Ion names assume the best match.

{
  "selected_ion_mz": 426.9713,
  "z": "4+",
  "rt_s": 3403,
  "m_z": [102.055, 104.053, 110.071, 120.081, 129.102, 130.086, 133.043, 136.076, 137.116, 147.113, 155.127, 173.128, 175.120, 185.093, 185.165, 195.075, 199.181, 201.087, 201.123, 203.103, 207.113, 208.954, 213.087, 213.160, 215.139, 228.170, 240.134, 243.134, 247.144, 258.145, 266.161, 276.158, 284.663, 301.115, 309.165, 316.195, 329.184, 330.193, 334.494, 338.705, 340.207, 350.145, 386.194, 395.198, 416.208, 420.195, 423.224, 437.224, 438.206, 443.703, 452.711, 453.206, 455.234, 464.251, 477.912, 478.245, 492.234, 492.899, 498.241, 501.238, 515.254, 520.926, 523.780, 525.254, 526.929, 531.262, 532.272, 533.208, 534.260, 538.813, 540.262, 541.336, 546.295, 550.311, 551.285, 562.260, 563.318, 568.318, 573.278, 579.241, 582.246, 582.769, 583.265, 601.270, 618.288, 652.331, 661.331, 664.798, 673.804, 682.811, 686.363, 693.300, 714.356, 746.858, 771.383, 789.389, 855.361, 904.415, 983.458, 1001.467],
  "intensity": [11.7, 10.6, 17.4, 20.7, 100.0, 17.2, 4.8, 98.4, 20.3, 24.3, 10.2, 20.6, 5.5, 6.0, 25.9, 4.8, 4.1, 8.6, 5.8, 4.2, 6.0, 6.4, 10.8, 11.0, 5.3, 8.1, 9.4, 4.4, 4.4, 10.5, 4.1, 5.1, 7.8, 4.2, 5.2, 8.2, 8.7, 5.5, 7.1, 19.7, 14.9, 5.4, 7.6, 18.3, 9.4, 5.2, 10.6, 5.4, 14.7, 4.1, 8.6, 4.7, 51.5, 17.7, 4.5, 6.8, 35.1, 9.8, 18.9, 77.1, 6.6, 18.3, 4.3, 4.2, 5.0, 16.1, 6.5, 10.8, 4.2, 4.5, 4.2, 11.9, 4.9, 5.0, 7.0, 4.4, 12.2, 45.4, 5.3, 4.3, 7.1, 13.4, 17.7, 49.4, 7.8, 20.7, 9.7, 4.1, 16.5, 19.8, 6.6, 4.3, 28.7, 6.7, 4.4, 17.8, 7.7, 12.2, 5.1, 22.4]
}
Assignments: 102.06 is imm. E | 110.07 is imm. H | 120.08 is imm. F | 129.10 is y1-18 | 130.09 is y1-17 | 136.08 is imm. Y | 147.11 is y1 | 185.09 is int. PD-28 | 185.17 is a2 | 201.09 is int. EA | 213.09 is int. PD | 213.16 is b2 | 228.17 is int. VK | 258.15 is y2-18 | 276.16 is y2 | 329.18 is int. KEA | 334.49 is y8^3 | 350.15 is int. PDH | 386.19 is y6-18^2 | 395.20 is y6^2 | 423.22 is y3 | 443.70 is y7-18^2 | 452.71 is y7^2 | 492.23 is y8-18^2 | 498.24 is y12^3 | 501.24 is y8^2 | 531.26 is y13^3 | 534.26 is y4-17 | 541.34 is b5 | 551.29 is y4 | 582.77 is y9^2 | 583.27 is y9^2 13C | 618.29 is y10^2 | 652.33 is y5 | 673.80 is y11-18^2 | 682.81 is y11^2 | 746.86 is y12^2 | 771.38 is y6-18 | 789.39 is y6 | 904.42 is y7 | 983.46 is y8-18 | 1001.47 is y8
Sequence: IVKEAYPDHTQFEK
Match probability: 0.99
Molecular formula: C78H117N19O24; Monoisotopic mass: 1703.8519 Da; Error: +2.5 ppm; Intensity explained: 57%

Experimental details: The material is from Homo sapiens. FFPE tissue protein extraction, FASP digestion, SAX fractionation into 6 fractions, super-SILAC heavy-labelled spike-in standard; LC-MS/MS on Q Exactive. The proteins had been digested by trypsin. Fragmentation: HCD.